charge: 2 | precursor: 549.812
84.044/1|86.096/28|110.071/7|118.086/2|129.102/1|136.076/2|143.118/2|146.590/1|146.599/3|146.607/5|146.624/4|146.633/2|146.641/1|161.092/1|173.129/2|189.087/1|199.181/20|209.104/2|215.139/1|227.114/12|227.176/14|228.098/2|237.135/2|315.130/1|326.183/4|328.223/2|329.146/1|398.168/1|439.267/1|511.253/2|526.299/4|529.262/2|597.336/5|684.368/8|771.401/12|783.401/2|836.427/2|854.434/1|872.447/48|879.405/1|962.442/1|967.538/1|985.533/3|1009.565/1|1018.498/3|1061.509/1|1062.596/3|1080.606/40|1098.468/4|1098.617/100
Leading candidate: LLTSSASIVHA
ID confidence: 0.99
Modified residues: none | Calculated monoisotopic mass: 1097.6081 Da | Bonds covered: 10 of 10 | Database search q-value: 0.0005 | Source protein: POU domain, class 3, transcription factor 2 (POU3F2, P20265) | Residues: 11-21 | Organism: Homo sapiens | Neutral mass: 1097.609 Da
Peak labels:
mz,ion
86.096,imm L/I
110.071,imm H
161.092,int TS-CO
189.087,int TS
199.181,a2
209.104,y2-H2O
215.139,int LT
227.114,y2
227.176,b2
237.135,int VH
326.183,y3
328.223,b3
439.267,y4
526.299,y5
597.336,y6
684.368,y7
771.401,y8
854.434,y9-H2O
872.447,y9
985.533,y10
1009.565,b10
1098.617,parent

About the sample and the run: Origin (species): Homo sapiens. Sample details: run type: fraction series; strain: SK-N-MC expressing HLA-A*02:01; material: cells; health: Ewing sarcoma; treatment: untreated; extract: HLA class I peptides (bb7.2 immunoprecipitation); fraction: 8. Undigested sample; no protease applied. Which instrument? Orbitrap Fusion.